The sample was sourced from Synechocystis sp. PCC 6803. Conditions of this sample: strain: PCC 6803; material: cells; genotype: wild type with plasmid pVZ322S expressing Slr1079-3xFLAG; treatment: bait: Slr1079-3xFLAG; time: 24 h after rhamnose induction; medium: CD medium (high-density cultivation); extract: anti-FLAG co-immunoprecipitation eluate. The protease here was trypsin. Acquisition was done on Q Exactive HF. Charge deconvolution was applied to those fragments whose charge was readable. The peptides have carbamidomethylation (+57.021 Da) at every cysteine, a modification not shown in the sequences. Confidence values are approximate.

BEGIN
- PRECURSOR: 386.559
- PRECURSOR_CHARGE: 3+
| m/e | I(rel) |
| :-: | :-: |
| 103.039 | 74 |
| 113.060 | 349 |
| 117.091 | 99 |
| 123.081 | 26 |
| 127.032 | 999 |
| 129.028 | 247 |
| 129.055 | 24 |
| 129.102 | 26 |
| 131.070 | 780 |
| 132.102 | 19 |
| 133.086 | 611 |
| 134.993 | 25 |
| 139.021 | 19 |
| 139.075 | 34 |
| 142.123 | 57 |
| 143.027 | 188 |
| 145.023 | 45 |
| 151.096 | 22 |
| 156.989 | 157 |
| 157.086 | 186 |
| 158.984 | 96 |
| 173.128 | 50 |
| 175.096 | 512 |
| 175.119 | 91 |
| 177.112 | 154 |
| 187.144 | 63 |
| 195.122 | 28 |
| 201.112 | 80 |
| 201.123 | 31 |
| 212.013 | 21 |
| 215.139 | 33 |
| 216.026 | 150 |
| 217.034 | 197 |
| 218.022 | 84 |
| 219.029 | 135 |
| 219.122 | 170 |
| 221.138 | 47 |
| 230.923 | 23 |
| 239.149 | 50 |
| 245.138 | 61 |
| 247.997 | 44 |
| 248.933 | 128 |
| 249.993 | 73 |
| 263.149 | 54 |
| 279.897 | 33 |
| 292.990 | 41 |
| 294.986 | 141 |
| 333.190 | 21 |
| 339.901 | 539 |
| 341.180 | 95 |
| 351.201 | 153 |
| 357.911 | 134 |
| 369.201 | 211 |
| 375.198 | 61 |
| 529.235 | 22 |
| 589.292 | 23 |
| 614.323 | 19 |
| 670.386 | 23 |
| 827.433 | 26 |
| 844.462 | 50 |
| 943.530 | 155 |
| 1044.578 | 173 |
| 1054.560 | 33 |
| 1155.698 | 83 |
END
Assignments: 1044.578 is y9 | 943.530 is y8 | 175.119 is y1 | 187.144 is a2 | 375.198 is y3 | 844.462 is y7 | 215.139 is b2 | 827.433 is y7-NH3 | 589.292 is y5
ID: LTVVRVDAER
P(correct): 90%
Other contenders: none in contention
Formula: C49H88N16O16; Calculated mass: 1156.6564 Da; Matched intensity: 8%; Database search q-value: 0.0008; Species: Synechocystis sp.; Precursor neutral mass: 1156.655 Da